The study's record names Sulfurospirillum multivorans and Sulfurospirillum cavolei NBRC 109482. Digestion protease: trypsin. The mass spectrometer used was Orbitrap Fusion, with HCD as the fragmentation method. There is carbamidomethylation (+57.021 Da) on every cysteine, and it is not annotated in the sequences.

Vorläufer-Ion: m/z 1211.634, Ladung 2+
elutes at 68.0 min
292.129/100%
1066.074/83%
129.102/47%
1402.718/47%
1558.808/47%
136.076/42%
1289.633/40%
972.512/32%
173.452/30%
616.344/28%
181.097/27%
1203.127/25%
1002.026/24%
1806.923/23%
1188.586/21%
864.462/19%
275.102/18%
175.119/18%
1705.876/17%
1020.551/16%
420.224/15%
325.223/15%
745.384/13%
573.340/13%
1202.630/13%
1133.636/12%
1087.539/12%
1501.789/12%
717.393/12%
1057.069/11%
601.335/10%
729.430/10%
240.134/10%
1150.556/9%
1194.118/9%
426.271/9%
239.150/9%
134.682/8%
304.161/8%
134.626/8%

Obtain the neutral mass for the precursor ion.
The value is 2421.253 Da, the product of (m/z − 1.00728) and 2.

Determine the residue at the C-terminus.
R, arginine.

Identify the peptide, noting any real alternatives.
1. YQKPVTFGVLTTDNIEQAIER	99%

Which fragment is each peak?
imm Y (136.08) | y1 (175.12) | b2-NH3 (275.10) | b2 (292.13) | y2 (304.16) | int. KPV (325.22) | b3 (420.22) | int. KPVT (426.27) | int. PVTFGV (601.34) | b5 (616.34) | b6 (717.39) | y6 (745.38) | b7 (864.46) | y8 (972.51) | y18(2+) (1002.03) | b9 (1020.55) | y19-H2O(2+) (1057.07) | y19(2+) (1066.07) | y9 (1087.54) | b10 (1133.64) | y10 (1188.59) | precursor-H2O(2+) (1202.63) | precursor-NH3(2+) (1203.13) | y11 (1289.63) | y12 (1402.72) | y13 (1501.79) | y14 (1558.81) | y15 (1705.88) | b16 (1806.92)

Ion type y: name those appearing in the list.
y1, y2, y6, y8, y9, y10, y11, y12, y13, y14, y15, y18 and y19.

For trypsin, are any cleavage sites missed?
No site was missed.

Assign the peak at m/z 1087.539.
The peak at m/z 1087.539 comes from y9, that is, the last 9 residues (DNIEQAIER), charge 1+.

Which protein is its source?
6,7-dimethyl-8-ribityllumazine synthase (ribH2, A0AA86AND2, Sulfurospirillum multivorans), residues 108 to 128.